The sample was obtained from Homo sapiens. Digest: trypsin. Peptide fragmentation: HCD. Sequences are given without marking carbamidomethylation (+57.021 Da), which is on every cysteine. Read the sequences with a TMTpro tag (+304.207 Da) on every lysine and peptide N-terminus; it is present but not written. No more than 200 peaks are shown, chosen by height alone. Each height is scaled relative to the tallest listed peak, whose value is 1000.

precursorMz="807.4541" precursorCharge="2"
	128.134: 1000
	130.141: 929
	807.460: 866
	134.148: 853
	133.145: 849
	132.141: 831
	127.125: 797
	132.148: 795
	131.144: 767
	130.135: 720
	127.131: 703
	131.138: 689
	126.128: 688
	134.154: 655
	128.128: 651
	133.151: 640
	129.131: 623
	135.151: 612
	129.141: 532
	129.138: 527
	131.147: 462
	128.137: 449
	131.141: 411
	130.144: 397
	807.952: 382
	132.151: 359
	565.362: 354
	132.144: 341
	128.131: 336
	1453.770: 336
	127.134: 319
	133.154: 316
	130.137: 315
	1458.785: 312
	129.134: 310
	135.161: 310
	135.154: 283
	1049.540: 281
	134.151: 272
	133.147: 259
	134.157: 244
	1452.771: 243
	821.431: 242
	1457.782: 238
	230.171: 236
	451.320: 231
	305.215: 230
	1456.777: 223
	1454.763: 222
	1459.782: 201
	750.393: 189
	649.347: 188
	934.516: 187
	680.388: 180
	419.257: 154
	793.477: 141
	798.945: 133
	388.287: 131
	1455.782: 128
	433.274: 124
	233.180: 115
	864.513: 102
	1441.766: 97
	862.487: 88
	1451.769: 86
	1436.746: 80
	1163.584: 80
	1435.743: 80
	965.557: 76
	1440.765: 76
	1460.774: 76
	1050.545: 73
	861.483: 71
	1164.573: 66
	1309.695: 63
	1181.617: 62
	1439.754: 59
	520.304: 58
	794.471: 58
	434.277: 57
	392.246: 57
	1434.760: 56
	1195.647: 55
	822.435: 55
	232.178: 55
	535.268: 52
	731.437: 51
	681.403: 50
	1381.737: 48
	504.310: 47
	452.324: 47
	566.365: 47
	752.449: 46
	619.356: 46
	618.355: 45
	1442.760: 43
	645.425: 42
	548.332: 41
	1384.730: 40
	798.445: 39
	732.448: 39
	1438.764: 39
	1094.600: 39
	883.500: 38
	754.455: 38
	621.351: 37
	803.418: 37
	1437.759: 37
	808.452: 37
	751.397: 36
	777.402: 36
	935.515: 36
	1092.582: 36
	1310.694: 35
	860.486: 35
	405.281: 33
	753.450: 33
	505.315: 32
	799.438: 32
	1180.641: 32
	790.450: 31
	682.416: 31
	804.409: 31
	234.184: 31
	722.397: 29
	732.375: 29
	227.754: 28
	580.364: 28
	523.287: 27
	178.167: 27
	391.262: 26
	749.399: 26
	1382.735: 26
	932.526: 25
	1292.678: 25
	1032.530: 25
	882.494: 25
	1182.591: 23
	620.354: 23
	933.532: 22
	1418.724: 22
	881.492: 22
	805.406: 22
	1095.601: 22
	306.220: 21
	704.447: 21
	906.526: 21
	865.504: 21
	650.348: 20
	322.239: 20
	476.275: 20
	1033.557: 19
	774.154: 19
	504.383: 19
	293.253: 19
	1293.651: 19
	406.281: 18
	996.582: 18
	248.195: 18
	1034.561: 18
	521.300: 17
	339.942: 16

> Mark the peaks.
mz,ion
126.128,tag reporter
127.125,tag reporter
127.131,tag reporter
127.134,tag reporter
128.128,tag reporter
128.131,tag reporter
128.134,tag reporter
128.137,tag reporter
129.131,tag reporter
129.134,tag reporter
129.138,tag reporter
129.141,tag reporter
130.135,tag reporter
130.137,tag reporter
130.141,tag reporter
130.144,tag reporter
131.138,tag reporter
131.141,tag reporter
131.144,tag reporter
131.147,tag reporter
132.141,tag reporter
132.144,tag reporter
132.148,tag reporter
132.151,tag reporter
133.145,tag reporter
133.147,tag reporter
133.151,tag reporter
133.154,tag reporter
134.148,tag reporter
134.151,tag reporter
134.154,tag reporter
134.157,tag reporter
135.151,tag reporter
135.154,tag reporter
135.161,tag reporter
305.215,cleaved tag
306.220,cleaved tag iso1
391.262,a1+
419.257,b1+
451.320,y1+
452.324,y1+ iso1
520.304,b2+
548.332,y2-NH3+
565.362,y2+
566.365,y2+ iso1
621.351,a3+
649.347,b3+
650.348,b3+ iso1
680.388,y3+
722.397,a4+
750.393,b4+
751.397,b4+ iso1
793.477,y4+
798.445,precursor-H2O++
798.945,precursor-NH3++
803.418,b5-H2O+
804.409,b5-NH3+
805.406,b5-NH3+ iso1
821.431,b5+
822.435,b5+ iso1
864.513,y5+
906.526,a6+
934.516,b6+
935.515,b6+ iso1
965.557,y6+
1049.540,b7+
1050.545,b7+ iso1
1094.600,y7+
1095.601,y7+ iso1
1163.584,b8+
1195.647,y8+

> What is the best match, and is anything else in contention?
  NTETALDNK (prob. 0.99)

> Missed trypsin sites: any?
Missed sites: 0.